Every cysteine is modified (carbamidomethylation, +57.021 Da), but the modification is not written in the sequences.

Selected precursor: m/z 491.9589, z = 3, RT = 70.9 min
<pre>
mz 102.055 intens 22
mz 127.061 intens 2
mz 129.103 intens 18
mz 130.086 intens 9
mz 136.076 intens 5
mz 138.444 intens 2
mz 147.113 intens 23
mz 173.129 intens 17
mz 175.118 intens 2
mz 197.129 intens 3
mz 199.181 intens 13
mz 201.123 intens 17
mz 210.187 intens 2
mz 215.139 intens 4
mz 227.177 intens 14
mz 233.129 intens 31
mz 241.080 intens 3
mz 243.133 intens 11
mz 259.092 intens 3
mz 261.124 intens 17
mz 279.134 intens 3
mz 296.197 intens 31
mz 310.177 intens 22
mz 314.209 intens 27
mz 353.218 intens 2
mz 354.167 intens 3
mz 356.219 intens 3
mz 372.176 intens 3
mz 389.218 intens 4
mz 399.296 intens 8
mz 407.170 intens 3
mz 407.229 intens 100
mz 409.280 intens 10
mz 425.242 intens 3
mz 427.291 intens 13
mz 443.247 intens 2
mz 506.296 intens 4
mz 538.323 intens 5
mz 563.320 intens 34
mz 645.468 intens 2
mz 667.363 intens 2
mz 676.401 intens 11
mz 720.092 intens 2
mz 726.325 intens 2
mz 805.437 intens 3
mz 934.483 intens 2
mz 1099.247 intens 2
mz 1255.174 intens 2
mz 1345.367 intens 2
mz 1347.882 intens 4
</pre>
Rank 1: ISILLEELGVPYK - secure, 99%
Modified residues: none; Explained intensity: 91%; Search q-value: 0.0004; Species: Sordaria macrospora; Measured neutral mass: 1472.855 Da; Order not fixed by the main ion series: I1-S2
Peak assignments:
102.06,imm E
129.10,y1-H2O+
130.09,y1-NH3+
136.08,imm Y
147.11,y1+
173.13,a2+
197.13,internal-VP
199.18,internal-IL-CO
201.12,b2+
215.14,internal-LE-CO
227.18,internal-IL
233.13,internal-PY-CO
241.08,internal-EE-H2O
243.13,internal-LE
259.09,internal-EE
261.12,internal-PY
296.20,b3-H2O+
310.18,y2+
314.21,b3+
354.17,internal-LEE-H2O
356.22,internal-LLE
372.18,internal-LEE
389.22,y3-H2O+
399.30,a4+
407.23,y3+
409.28,b4-H2O+
427.29,b4+
506.30,y4+
563.32,y5+
676.40,y6+
805.44,y7+
934.48,y8+

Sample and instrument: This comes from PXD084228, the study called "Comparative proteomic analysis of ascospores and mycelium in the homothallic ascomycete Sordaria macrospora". The material is from Sordaria macrospora. The sample: genotype: wild type; medium: SWG medium. Proteins were digested with trypsin. Run on Q Exactive HF, fragmented with HCD.